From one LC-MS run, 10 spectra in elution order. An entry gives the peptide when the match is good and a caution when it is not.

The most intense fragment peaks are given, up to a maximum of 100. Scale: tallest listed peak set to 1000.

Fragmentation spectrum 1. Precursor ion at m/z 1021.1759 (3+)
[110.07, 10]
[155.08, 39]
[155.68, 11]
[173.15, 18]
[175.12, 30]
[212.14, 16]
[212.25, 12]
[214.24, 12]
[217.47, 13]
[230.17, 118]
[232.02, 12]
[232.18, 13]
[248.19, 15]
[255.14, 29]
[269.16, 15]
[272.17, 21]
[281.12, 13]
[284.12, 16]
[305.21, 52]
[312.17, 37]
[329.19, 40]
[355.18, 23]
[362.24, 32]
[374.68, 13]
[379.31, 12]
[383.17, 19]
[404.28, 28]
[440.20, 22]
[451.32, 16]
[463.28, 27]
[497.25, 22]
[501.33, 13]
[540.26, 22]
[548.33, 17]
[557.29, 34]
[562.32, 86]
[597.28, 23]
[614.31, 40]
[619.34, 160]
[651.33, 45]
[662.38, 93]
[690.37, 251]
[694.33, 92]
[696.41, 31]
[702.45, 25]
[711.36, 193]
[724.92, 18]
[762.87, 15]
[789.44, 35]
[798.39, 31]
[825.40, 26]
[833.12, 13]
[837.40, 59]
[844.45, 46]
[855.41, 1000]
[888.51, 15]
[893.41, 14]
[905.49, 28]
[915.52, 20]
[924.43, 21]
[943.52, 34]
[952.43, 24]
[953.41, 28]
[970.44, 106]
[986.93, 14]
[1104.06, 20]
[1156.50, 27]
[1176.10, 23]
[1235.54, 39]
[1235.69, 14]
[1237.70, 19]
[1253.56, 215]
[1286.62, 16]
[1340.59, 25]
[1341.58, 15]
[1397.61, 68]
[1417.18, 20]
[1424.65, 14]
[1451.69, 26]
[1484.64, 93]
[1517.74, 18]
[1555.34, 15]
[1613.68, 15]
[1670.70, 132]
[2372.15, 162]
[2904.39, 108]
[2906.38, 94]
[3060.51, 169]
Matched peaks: 175.12 [y1]; 272.17 [y2]; 329.19 [y3]; 557.29 [y5]; 614.31 [y6]; 711.36 [y7]; 798.39 [y8]; 855.41 [y9]; 362.24 [b1]; 562.32 [b3]; 619.34 [b4]; 690.37 [b5]; 696.41 [b9²⁺]; 724.92 [b10²⁺]; 789.44 [b11²⁺]; 255.14 [y2-NH3]; 312.17 [y3-NH3]; 540.26 [y5-NH3]; 597.28 [y6-NH3]; 694.33 [y7-NH3]; 837.40 [y9-H2O]; 952.43 [y10-NH3]; 1235.54 [y13-NH3]; 463.28 [a2]; 662.38 [a5]; 3060.51 [p]; 155.08 [int PG]; 284.12 [int PGE]; 383.17 [int PGPM]; 440.20 [int PGPMG]; 702.45 [int P(ox)GVK(tmtpro)]; 888.51 [int P(ox)GVK(tmtpro)GE]; 305.21 [cleaved tag]
Peptide call: (tmtpro)-GEAGAP(ox)GVK(tmtpro)GESGSPGENGSPGPMGPR with an M+1 precursor
ID confidence: 80%
Other possibilities: (tmtpro)-GEAGAPGVK(tmtpro)GESGSP(ox)GENGSPGPMGPR with an M+1 precursor 10%
Same sequence; the site is what is uncertain.

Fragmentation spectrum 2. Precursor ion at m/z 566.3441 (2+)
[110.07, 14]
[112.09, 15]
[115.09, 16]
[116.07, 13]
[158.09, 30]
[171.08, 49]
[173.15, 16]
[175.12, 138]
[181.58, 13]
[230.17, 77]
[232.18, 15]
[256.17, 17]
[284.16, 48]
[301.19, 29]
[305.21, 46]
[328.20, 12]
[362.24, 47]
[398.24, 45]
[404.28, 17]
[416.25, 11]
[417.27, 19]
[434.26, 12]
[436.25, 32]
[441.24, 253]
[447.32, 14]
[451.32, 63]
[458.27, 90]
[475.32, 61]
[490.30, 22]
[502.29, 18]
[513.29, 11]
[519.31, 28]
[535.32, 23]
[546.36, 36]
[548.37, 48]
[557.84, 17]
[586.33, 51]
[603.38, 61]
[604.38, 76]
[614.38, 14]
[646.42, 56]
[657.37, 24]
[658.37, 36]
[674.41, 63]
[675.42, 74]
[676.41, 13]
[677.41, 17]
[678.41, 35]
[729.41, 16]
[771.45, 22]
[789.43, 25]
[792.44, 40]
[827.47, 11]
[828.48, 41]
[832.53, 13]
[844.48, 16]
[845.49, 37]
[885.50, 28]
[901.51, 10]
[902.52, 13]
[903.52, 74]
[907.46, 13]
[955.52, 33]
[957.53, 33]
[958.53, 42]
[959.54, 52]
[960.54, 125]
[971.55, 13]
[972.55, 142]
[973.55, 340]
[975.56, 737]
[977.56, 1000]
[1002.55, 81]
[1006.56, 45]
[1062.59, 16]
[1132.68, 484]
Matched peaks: 175.12 [y1]; 458.27 [y4]; 586.33 [y6]; 657.37 [y7]; 362.24 [b1]; 475.32 [b2]; 546.36 [b3]; 603.38 [b4]; 674.41 [b5]; 844.48 [b7]; 158.09 [y1-NH3]; 328.20 [y3-NH3]; 441.24 [y4-NH3]; 447.32 [a2]; 646.42 [a5]; 112.09 [R-NH3 immonium]; 305.21 [cleaved tag]
Peptide call: (tmtpro)-GLAGAP(ox)GLR
ID confidence: 75%
Other possibilities: anything else 25%

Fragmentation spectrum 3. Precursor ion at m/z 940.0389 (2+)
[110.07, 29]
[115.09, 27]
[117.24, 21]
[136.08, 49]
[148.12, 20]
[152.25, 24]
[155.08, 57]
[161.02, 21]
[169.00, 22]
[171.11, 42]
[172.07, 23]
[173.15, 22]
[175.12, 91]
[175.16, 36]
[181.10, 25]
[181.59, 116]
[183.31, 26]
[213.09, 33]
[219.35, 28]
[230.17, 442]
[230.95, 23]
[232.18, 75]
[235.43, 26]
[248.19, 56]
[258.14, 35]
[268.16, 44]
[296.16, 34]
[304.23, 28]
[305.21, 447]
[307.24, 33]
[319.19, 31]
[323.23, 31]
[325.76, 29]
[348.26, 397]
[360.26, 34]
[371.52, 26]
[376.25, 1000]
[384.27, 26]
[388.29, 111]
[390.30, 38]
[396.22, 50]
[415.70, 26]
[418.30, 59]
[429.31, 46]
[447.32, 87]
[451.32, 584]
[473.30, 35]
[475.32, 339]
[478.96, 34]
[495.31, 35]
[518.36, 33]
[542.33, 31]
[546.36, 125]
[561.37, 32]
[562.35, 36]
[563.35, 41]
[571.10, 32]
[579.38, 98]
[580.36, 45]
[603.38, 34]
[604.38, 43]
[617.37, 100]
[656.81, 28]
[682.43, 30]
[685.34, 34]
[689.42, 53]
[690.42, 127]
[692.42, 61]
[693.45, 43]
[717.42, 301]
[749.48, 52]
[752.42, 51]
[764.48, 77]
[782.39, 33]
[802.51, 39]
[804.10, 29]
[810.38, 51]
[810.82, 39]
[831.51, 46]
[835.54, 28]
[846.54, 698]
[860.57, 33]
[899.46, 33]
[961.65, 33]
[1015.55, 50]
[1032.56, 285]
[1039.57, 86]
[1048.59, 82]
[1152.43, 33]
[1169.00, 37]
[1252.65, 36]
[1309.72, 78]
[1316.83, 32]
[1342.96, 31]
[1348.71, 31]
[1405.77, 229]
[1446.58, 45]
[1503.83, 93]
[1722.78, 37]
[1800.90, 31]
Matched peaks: 451.32 [y1]; 580.36 [y2]; 693.45 [y3]; 764.48 [y4]; 1039.57 [y7]; 1405.77 [y11]; 376.25 [b1]; 473.30 [b2]; 562.35 [y2-H2O]; 348.26 [a1]; 296.16 [int PPT]; 305.21 [cleaved tag]; 563.35 [y2-H2O isotope]
Peptide call: (tmtpro)-APPPTAGSMAIEK(tmtpro) with an M+1 precursor
ID confidence: 99%

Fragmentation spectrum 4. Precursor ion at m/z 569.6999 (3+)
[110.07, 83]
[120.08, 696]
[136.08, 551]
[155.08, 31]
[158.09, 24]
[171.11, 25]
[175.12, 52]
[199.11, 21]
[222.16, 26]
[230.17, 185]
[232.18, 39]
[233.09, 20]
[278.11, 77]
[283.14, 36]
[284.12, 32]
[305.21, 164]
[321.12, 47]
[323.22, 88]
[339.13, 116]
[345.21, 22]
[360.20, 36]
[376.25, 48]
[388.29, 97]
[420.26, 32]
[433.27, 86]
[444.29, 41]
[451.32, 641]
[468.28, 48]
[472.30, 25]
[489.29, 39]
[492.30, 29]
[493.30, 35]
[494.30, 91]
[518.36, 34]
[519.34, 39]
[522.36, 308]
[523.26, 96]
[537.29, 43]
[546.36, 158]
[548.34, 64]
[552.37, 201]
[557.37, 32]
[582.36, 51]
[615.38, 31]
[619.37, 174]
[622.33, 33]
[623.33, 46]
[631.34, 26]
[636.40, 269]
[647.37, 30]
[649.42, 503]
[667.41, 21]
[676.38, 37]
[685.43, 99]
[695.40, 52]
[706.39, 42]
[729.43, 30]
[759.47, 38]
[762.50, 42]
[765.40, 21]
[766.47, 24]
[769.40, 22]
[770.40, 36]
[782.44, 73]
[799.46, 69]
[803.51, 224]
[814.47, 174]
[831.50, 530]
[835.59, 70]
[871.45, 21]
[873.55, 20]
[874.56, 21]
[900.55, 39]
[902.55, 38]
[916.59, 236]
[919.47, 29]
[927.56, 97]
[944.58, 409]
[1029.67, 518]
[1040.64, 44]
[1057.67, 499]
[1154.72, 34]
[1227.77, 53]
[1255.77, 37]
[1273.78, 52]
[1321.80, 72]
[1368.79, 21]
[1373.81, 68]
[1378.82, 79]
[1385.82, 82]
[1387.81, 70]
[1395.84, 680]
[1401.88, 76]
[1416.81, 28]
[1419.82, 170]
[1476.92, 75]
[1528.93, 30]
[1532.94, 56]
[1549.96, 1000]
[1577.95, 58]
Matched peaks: 451.32 [y1]; 552.37 [y2]; 649.42 [y3]; 762.50 [y4]; 831.50 [b4]; 944.58 [b5]; 1057.67 [b6]; 1154.72 [b7]; 1255.77 [b8]; 494.30 [y6-NH3²⁺]; 1227.77 [y8-H2O]; 557.37 [b2-NH3]; 685.43 [b3-NH3]; 814.47 [b4-NH3]; 927.56 [b5-NH3]; 1040.64 [b6-NH3]; 803.51 [a4]; 916.59 [a5]; 1029.67 [a6]; 305.21 [cleaved tag]
Peptide call: (tmtpro)-RLQELLPTK(tmtpro) with an M+1 precursor
ID confidence: 99%

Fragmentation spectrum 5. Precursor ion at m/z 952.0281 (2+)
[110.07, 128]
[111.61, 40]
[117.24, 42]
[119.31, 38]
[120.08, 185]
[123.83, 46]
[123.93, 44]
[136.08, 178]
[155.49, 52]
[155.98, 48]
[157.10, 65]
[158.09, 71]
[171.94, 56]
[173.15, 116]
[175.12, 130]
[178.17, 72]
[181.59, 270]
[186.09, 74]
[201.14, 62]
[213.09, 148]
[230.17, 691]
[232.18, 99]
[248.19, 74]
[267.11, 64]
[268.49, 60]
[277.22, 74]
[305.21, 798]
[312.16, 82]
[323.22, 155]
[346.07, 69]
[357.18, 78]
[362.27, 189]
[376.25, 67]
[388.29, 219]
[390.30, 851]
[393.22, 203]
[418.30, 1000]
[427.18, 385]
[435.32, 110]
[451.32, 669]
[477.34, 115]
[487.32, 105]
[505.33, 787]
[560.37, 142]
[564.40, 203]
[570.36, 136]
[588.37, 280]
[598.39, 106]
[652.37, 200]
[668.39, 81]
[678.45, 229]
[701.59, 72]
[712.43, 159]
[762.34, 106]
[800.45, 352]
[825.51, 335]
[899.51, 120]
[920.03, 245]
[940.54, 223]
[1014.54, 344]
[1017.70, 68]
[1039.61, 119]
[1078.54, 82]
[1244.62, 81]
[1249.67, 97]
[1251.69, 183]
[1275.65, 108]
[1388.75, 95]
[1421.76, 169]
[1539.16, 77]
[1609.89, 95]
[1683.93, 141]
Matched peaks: 451.32 [y1]; 598.39 [y2]; 712.43 [y3]; 825.51 [y4]; 940.54 [y5]; 1039.61 [y6]; 1251.69 [y8]; 418.30 [b1]; 505.33 [b2]; 652.37 [b3]; 1078.54 [b7]; 1421.76 [y10-CH4SO]; 487.32 [b2-H2O]; 588.37 [b3-CH4SO]; 800.45 [b5-CH4SO]; 899.51 [b6-CH4SO]; 1014.54 [b7-CH4SO]; 1388.75 [b10-CH4SO]; 390.30 [a1]; 477.34 [a2]; 920.03 [p-CH4SO²⁺]; 312.16 [int PDV]; 427.18 [int PDVD]; 120.08 [F immonium]; 305.21 [cleaved tag]
Peptide call: (tmtpro)-ISM(ox)PDVDLNFK(tmtpro)
ID confidence: 60%
Other possibilities: (tmtpro)-ISM(ox)PDVDFNLK(tmtpro) 25%; (tmtpro)-ISM(ox)PDVDFNIK(tmtpro) 5%

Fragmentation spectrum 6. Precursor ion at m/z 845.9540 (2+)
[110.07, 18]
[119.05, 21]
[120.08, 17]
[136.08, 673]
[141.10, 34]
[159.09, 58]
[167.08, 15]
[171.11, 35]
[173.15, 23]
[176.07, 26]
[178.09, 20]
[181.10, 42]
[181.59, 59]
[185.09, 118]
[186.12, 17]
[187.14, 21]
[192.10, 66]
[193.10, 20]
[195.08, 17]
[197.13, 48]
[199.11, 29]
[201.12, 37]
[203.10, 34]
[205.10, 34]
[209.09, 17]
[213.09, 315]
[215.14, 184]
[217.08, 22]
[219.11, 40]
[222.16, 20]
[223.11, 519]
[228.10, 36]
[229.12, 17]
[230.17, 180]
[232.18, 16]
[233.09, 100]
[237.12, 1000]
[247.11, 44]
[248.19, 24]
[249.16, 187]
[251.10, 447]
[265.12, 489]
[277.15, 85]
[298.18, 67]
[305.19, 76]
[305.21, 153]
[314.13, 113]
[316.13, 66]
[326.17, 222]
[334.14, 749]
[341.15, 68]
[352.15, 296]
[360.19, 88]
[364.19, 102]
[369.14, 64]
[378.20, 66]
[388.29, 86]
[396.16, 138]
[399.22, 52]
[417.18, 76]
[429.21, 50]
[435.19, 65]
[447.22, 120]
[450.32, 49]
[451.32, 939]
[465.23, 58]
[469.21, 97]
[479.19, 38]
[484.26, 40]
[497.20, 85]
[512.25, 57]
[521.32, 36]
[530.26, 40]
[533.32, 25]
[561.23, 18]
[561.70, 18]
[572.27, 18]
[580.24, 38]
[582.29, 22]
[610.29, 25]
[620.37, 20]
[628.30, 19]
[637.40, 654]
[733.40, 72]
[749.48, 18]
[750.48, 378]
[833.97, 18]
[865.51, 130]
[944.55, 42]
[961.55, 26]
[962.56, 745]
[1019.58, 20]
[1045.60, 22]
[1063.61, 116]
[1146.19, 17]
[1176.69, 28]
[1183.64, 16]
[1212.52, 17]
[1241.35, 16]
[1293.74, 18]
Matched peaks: 451.32 [y1]; 637.40 [y2]; 750.48 [y3]; 865.51 [y4]; 962.56 [y5]; 1063.61 [y6]; 1176.69 [y7]; 265.12 [b2]; 352.15 [b3]; 628.30 [b5]; 620.37 [y2-NH3]; 944.55 [y5-H2O]; 1045.60 [y6-H2O]; 247.11 [b2-H2O]; 334.14 [b3-H2O]; 497.20 [b4-H2O]; 610.29 [b5-H2O]; 237.12 [a2]; 171.11 [int TP-CO]; 181.10 [int TP-H2O]; 185.09 [int PD-CO]; 187.14 [int LT-CO]; 197.13 [int LT-H2O]; 199.11 [int TP]; 201.12 [int DL-CO]; 213.09 [int PD]; 215.14 [int LT]; 223.11 [int YS-CO]; 229.12 [int DL]; 233.09 [int YS-H2O]; 249.16 [int YL-CO]; 251.10 [int YS]; 277.15 [int YL]; 314.13 [int TPD]; 326.17 [int PDL]; 360.19 [int YLT-H2O]; 364.19 [int SYL]; 378.20 [int YLT]; 465.23 [int SYLT]; 512.25 [int PDLW]; 136.08 [Y immonium]; 159.09 [W immonium]; 305.21 [cleaved tag]
Peptide call: TYSYLTPDLWK(tmtpro)
ID confidence: 99%
Precursor mass error: -0.2 ppm

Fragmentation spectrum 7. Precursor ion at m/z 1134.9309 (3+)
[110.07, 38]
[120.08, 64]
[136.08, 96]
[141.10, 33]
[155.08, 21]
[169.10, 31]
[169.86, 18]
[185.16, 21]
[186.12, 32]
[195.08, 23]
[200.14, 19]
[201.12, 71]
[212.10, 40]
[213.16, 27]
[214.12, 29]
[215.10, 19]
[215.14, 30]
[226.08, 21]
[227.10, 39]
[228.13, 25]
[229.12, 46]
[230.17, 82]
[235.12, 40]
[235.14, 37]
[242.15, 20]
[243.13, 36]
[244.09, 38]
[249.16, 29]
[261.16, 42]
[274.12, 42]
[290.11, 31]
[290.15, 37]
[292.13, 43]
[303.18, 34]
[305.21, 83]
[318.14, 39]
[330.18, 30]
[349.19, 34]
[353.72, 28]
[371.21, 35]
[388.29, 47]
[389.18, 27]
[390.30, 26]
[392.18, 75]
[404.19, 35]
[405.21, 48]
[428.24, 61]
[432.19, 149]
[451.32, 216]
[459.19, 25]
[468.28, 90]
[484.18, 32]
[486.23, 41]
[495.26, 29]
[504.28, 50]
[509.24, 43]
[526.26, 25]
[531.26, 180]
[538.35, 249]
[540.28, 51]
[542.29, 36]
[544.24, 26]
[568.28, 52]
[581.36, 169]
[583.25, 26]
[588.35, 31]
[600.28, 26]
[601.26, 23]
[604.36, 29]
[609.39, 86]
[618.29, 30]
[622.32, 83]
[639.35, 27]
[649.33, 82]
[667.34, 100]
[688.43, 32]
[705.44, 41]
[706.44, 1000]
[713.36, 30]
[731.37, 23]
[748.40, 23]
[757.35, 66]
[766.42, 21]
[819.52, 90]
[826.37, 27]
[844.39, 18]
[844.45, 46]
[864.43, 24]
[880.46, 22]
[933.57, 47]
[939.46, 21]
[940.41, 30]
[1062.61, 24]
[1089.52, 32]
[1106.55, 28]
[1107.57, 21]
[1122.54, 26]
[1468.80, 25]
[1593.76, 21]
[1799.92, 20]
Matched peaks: 451.32 [y1]; 538.35 [y2]; 609.39 [y3]; 706.44 [y4]; 353.72 [y4²⁺]; 819.52 [y5]; 933.57 [y6]; 1062.61 [y7]; 588.35 [y8²⁺]; 667.34 [b6]; 766.42 [b7]; 880.46 [b8]; 1106.55 [b10]; 688.43 [y4-H2O]; 389.18 [b4-H2O]; 649.33 [b6-H2O]; 748.40 [b7-H2O]; 1089.52 [b10-NH3]; 235.14 [a2]; 639.35 [a6]; 141.10 [int PA-CO]; 155.08 [int PG]; 169.10 [int PA]; 185.16 [int LV-CO]; 186.12 [int VN-CO]; 200.14 [int NL-CO]; 201.12 [int SL]; 212.10 [int NP]; 213.16 [int LV]; 214.12 [int VN]; 215.14 [int LE-CO]; 226.08 [int EN-H2O]; 227.10 [int PE]; 228.13 [int NL]; 229.12 [int DL]; 243.13 [int LE]; 244.09 [int EN]; 261.16 [int FL]; 274.12 [int GSF-H2O]; 292.13 [int GSF]; 318.14 [int PGY]; 392.18 [int LYD]; 405.21 [int GSFL]; 432.19 [int PGYN]; 531.26 [int PGYNV]; 544.24 [int PEPGY]; 618.29 [int PGYNVS]; 120.08 [F immonium]; 136.08 [Y immonium]; 305.21 [cleaved tag]
Peptide call: VYGSFLVNPEPGYNVSLLYDLENLPASK(tmtpro)
ID confidence: 90%
Precursor mass error: -0.3 ppm

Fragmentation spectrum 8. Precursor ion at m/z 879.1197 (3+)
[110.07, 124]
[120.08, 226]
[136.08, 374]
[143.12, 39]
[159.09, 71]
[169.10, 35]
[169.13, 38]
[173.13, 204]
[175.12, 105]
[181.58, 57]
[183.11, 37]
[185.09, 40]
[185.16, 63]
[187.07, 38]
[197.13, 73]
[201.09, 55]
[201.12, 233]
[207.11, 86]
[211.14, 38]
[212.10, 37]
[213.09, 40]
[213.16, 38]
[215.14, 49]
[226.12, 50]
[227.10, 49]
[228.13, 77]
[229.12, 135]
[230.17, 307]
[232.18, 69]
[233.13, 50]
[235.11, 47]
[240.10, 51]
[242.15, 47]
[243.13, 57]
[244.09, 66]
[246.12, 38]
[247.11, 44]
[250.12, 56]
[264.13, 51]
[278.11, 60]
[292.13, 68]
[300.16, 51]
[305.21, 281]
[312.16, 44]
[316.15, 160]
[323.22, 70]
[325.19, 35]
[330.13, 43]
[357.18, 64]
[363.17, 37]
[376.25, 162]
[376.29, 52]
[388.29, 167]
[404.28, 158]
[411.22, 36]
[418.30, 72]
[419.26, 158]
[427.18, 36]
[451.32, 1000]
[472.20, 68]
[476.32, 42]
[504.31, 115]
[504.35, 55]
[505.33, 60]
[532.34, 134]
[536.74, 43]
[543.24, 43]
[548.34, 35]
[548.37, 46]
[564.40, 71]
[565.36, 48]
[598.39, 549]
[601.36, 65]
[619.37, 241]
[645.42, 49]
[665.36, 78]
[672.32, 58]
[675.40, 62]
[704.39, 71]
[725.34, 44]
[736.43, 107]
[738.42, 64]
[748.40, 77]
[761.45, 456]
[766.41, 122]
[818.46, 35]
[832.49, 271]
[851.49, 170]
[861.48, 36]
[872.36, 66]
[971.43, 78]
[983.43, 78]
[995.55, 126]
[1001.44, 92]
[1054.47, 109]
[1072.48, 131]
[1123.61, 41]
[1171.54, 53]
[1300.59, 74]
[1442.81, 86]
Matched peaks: 451.32 [y1]; 598.39 [y2]; 761.45 [y3]; 832.49 [y4]; 995.55 [y5]; 1123.61 [y6]; 201.12 [b2]; 316.15 [b3]; 672.32 [b6]; 1001.44 [b9]; 1072.48 [b10]; 1171.54 [b11]; 1300.59 [b12]; 183.11 [b2-H2O]; 411.22 [b4-H2O]; 725.34 [b7-H2O]; 983.43 [b9-H2O]; 1054.47 [b10-H2O]; 173.13 [a2]; 185.16 [int LV-CO]; 187.07 [int DA]; 201.09 [int AE]; 207.11 [int YA-CO]; 213.16 [int LV]; 215.14 [int EL-CO]; 228.13 [int VQ]; 229.12 [int DL]; 235.11 [int YA]; 242.15 [int LQ]; 243.13 [int EL]; 244.09 [int QD]; 264.13 [int QY-CO]; 292.13 [int QY]; 300.16 [int EAV]; 330.13 [int AEE]; 357.18 [int DLQ]; 363.17 [int QYA]; 472.20 [int DLQD]; 120.08 [F immonium]; 136.08 [Y immonium]; 305.21 [cleaved tag]
Peptide call: TVDLQDAEEAVELVQYAYFK(tmtpro)
ID confidence: 99%
Precursor mass error: -0.6 ppm

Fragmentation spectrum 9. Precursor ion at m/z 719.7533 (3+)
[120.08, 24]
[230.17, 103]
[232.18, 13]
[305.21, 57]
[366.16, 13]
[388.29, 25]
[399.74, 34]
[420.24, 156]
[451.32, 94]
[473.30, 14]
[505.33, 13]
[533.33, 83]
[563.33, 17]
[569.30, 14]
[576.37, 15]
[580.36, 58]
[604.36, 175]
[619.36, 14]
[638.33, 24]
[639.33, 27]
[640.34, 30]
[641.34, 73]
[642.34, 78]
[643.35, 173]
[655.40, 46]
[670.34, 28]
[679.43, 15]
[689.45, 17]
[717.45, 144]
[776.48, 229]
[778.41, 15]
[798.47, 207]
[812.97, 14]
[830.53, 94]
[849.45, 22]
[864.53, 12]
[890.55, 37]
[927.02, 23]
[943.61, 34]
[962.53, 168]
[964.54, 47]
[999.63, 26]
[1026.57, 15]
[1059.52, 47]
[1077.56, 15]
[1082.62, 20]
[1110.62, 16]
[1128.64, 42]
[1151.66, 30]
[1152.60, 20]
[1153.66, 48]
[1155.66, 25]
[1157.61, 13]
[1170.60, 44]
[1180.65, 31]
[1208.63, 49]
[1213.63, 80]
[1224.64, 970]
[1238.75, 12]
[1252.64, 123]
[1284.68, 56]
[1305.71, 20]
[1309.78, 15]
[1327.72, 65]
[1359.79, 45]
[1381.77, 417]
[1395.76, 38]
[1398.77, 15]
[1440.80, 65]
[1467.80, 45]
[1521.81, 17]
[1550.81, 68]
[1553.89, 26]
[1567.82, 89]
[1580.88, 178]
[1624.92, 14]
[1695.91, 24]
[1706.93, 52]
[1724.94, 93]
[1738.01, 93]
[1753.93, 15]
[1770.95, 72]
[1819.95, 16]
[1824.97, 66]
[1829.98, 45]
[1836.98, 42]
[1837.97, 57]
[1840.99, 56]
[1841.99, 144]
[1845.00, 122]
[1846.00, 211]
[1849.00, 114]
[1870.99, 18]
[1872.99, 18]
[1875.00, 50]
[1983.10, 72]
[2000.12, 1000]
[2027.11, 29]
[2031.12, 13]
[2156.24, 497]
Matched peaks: 451.32 [y1]; 580.36 [y2]; 679.43 [y3]; 776.48 [y4]; 1026.57 [y6]; 1157.61 [y7]; 1327.72 [y9]; 1440.80 [y10]; 1553.89 [y11]; 1624.92 [y12]; 812.97 [y12²⁺]; 1738.01 [y13]; 420.24 [b1]; 533.33 [b2]; 604.36 [b3]; 717.45 [b4]; 830.53 [b5]; 943.61 [b6]; 1381.77 [b10]; 1706.93 [b13]; 563.33 [y2-NH3]; 505.33 [a2]; 576.37 [a3]; 689.45 [a4]; 305.21 [cleaved tag]
Peptide call: (tmtpro)-DLAILLGMLDPVEK(tmtpro) with a sodium ion in place of a proton (+21.982 Da) (unlocalised)
ID confidence: 90%

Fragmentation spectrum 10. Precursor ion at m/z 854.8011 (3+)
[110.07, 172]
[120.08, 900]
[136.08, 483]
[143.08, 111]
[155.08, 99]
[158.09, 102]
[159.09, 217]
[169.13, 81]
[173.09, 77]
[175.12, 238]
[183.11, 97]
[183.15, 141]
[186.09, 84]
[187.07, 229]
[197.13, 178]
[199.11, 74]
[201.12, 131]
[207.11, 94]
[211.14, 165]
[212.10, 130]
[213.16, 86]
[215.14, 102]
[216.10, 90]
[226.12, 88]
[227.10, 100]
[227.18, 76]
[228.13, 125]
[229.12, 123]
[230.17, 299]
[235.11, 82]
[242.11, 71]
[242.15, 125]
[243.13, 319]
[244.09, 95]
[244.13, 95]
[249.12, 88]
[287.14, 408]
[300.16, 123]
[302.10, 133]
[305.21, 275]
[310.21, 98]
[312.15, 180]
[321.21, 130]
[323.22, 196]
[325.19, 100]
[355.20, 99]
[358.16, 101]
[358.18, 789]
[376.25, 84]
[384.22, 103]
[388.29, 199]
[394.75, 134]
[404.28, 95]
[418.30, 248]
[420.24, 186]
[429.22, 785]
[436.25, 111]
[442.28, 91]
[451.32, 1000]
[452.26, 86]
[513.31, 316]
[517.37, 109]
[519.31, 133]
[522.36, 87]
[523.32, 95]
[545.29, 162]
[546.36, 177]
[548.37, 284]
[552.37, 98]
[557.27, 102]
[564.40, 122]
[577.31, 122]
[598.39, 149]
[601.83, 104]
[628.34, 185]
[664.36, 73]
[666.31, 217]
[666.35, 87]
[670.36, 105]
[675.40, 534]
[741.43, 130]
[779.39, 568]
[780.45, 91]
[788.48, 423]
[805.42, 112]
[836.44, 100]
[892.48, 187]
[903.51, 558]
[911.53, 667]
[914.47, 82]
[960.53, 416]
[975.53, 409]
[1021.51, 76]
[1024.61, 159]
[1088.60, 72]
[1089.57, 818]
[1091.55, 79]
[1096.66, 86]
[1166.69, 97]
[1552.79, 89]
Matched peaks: 175.12 [y1]; 577.31 [y5]; 805.42 [y7]; 975.53 [y9]; 1088.60 [y10]; 418.30 [b1]; 546.36 [b2]; 675.40 [b3]; 788.48 [b4]; 903.51 [b5]; 960.53 [b6]; 1089.57 [b7]; 158.09 [y1-NH3]; 442.28 [y4-CH4SO]; 513.31 [y5-CH4SO]; 628.34 [y6-CH4SO]; 741.43 [y7-CH4SO]; 911.53 [y9-CH4SO]; 1024.61 [y10-CH4SO]; 1166.69 [y12-CH4SO]; 242.15 [int ALG]; 300.16 [int GEL]; 302.10 [int DGE]; 358.16 [int ELD]; 305.21 [cleaved tag]
Peptide call: (tmtpro)-LQELDGELEAALGLLDAIM(ox)AR with an M+1 precursor
ID confidence: 99%

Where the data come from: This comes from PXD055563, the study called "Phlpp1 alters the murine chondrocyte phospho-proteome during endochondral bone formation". The sample material stems from Mus musculus. Sample conditions: material: chondrocytes; extract: total protein (unenriched); fraction: 06. The proteins were cleaved with trypsin. For these measurements the instrument was Orbitrap Fusion Lumos.